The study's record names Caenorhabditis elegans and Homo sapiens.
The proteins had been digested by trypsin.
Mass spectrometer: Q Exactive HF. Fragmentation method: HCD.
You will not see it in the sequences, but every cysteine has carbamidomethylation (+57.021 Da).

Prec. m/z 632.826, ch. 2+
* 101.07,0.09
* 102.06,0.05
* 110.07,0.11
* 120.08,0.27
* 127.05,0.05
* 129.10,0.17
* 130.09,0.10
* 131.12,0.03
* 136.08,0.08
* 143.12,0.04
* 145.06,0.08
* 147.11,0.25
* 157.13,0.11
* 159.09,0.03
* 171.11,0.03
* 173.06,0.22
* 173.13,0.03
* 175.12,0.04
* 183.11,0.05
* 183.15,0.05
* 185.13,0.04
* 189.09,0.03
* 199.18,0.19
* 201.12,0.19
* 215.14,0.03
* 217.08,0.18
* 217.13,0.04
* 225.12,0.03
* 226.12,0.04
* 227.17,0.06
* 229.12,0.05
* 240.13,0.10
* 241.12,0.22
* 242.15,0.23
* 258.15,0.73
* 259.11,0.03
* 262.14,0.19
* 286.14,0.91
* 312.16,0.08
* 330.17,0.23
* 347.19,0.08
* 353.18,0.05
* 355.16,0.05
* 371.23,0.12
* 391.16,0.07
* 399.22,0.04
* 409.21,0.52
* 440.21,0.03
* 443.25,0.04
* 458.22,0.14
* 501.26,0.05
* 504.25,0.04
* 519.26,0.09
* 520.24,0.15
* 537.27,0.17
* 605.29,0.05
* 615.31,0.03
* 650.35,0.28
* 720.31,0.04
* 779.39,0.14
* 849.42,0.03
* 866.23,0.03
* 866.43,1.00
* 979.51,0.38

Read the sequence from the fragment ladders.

The precursor, m/z 632.826 with charge state 2+, has neutral mass 1263.637 Da.

The y ladder begins at 19.018 (water plus a proton) and is read from the C-terminus:
y1 147.11: +128.09 = K
y2 262.14: +115.03 = D
y3 409.21: +147.07 = F
y4 537.27: +128.06 = Q
y5 650.35: +113.08 = L/I
y6 779.39: +129.04 = E
y7 866.43: +87.04 = S
y8 979.51: +113.08 = L/I
Remainder from the last y ion to MH+: 285.13 = perhaps E + R, or V + W (order unknown)

The b ladder begins at 1.007 (a proton) and is read from the N-terminus:
b2 173.06: +172.05 = perhaps D + G (order unknown)
b3 286.14: +113.08 = L/I
b4 399.22: +113.08 = L/I

Reading, N- to C-terminus: [172.05 Da]LLSELQFDK (unresolved stretches are given as masses). L is written for L/I.

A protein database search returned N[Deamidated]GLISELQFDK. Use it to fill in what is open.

172.05 = N[Deamidated]G (calculated 172.048)
The whole peptide comes to 1263.635 Da, against 1263.637 measured.

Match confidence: 0.98
Fragment matches: {"y7": 866.43, "b3": 286.14, "a3": 258.15, "y3": 409.21, "y8": 979.51, "y5": 650.35, "Imm-F": 120.08, "y1": 147.11, "int. ISE": 330.17, "int. LQ": 242.15, "b2": 173.06, "y2": 262.14, "int. IS": 201.12, "int. LI-28": 199.18, "int. SE": 217.08, "y1-18": 129.10, "y4": 537.27, "y4-17": 520.24, "y6": 779.39, "y1-17": 130.09, "Imm-Q": 101.07, "y4-18": 519.26, "int. ISE-18": 312.16, "a2": 145.06, "int. LI": 227.17, "int. IS-18": 183.11, "Imm-E": 102.06, "int. GL-28": 143.12, "int. LQFD": 504.25, "int. LISE": 443.25, "b4": 399.22, "int. IS-28": 173.13, "int. GL": 171.11, "int. SE-28": 189.09}